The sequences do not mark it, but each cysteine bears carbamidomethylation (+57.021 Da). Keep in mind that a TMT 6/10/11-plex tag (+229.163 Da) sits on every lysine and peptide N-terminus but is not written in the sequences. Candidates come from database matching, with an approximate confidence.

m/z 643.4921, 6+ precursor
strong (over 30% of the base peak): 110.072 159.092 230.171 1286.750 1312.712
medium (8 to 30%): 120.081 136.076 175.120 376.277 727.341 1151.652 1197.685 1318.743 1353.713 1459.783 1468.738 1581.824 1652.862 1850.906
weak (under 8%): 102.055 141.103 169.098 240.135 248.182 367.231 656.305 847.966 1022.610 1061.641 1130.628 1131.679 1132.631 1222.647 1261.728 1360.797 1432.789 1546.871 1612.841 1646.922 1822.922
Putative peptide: HCEALKDFCTEWPAALDSDEKCEK
Probability correct: 0.99
Mods: only the fixed ones | Molecular formula: C156[13C]16H267N37[15N]4O52S3 | Calculated mass: 3854.9089 Da | Species: Homo sapiens | Neutral mass: 3854.909 Da | Order not shown by the fragments: C2-E3, L5-K6, C9-A14, S18-D19, K21-E23
Peak annotations: 230.171 [intact tag], 110.072 [Imm-H], 1312.712 [b7], 159.092 [Imm-W], 120.081 [Imm-F], 1353.713 [y7], 1459.783 [b8], 1468.738 [y8], 376.277 [y1], 1197.685 [b6], 727.341 [b4], 1652.862 [y10], 1581.824 [y9], 1151.652 [y5], 169.098 [int(PA)], 102.055 [Imm-E], 656.305 [b3], 367.231 [b1], 141.103 [int(PA-CO)], 240.135 [int(PAA)], 1022.610 [y4]

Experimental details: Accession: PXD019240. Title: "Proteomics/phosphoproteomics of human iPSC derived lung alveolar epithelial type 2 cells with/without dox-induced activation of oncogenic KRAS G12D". Organism(s): Homo sapiens. Sample conditions: strain: iPSC line with NKX2-1 GFP and SFTPC tdTomato reporters; material: iPSC-derived alveolar epithelial type 2 cells; genotype: doxycycline-inducible KRAS G12D in AAVS1; extract: whole proteome; tmt mix: doxycycline vs vehicle. Proteolysis was carried out with trypsin. Mass spectrometer: Q Exactive HF-X. Processing: isotope clusters collapsed and converted to charge 1; other peaks left as measured.